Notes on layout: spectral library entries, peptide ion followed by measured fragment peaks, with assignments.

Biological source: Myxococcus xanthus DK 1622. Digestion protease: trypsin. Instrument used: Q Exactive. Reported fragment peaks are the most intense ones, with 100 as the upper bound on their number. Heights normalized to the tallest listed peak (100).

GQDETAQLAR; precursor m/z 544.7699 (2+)
84.045 25 = imm(E-H2O)
84.081 13
86.097 17 = imm(L/I)
101.071 20 = imm(Q)
102.056 11 = imm(E)
110.072 22
112.087 8 = imm(R-NH3)
115.087 3
120.081 2
124.040 2
129.066 39
129.103 31
130.086 7
131.082 3
141.066 24
141.102 2
143.118 9
147.113 12
152.034 12
155.082 3
155.118 2
156.076 2
157.108 7 = y1-H2O
158.092 16 = a2
159.076 7
169.061 64 = b2-NH3
169.097 3
171.113 10
175.119 53 = y1
186.087 74 = b2
186.124 3
187.072 5
197.130 3
199.108 2
200.102 3 = int. AQ
201.086 2
212.104 3
213.087 3
214.154 2 = int. QL-CO
217.082 3 = int. DE-CO
227.066 7 = int. DE-H2O
228.134 6
229.129 6 = y2-NH3
230.113 7
240.134 7
241.130 2
242.149 2 = int. QL
244.093 3 = int. QD
245.076 10 = int. DE
246.156 30 = y2
251.068 3
257.161 12
258.145 19
266.077 4
267.060 2
269.126 2
270.182 8
274.188 12
275.171 15
284.087 21 = b3-NH3
287.209 3
301.114 16 = b3
301.149 3 = int. TAQ
313.186 2 = int. AQL
346.125 7 = int. DET
350.100 3
359.239 26 = y3
361.708 4
367.124 3
374.239 2
385.138 3
395.117 3
398.240 8
413.129 4 = b4-NH3
421.139 2
431.259 2
437.754 2
439.146 2
446.758 53
470.273 7 = y4-NH3
487.299 26 = y4
495.747 2
514.264 11
518.743 2
535.289 3
535.783 13
558.337 47 = y5
574.329 12
601.295 2
659.384 56 = y6
666.318 7
714.378 2
770.415 7 = y7-H2O
788.426 34 = y7
803.379 2
885.437 9 = y8-H2O
886.427 7 = y8-NH3
903.452 100 = y8
917.431 3
1030.529 2
How sure: 0.99